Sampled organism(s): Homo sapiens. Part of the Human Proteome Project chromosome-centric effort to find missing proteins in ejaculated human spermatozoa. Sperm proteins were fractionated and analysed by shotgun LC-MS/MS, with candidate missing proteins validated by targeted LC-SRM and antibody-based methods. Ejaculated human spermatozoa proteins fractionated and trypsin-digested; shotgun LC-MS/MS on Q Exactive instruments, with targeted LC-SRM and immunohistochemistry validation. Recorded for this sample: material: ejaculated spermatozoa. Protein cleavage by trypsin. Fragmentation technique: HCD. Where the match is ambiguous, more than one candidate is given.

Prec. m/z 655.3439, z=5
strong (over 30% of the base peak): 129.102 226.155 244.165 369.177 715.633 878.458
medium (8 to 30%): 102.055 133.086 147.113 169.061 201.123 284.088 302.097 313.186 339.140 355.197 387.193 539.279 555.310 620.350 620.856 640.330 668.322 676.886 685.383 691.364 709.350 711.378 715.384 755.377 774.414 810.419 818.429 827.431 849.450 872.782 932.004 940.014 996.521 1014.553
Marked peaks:
147.11	y1 +K
244.17	y2 +P
685.38	y6
1014.55	y9 +SLE
620.35	y11(2+) +PK
676.89	y12(2+) +I
827.43	y15(2+) +EGD
940.01	y17(2+) +PK
849.45	y23(3+)
878.46	y24(3+) +S
302.10	b3 +EGD
640.33	b6 +IPK
810.42	b15(2+)
129.10	y1-18
226.16	y2-18
355.20	y3-17
996.52	y9-18
818.43	y15-18(2+)
169.06	b2-18
284.09	b3-18
709.35	b7-18
102.06	a1
201.12	int SL
313.19	int PKS
539.28	int PKSPE
555.31	int PKSLE
668.32	int PKSPEE
620.86	y11(2+) iso1
Possible identities: {"EGDIPKSPEEAIQPKEGDIPKSLEEAIQPK": "90%"}
Mods: none
Elemental formula: C143H234N36O51
Theoretical neutral mass: 3271.6824 Da
Matched intensity: 75%
Cleavages seen: 11 of 29
Protein: Thioredoxin domain-containing protein 2 (TXNDC2, Q86VQ3)
Location: 311-340
Protein's organism: Homo sapiens
Observed mass: 3271.683 Da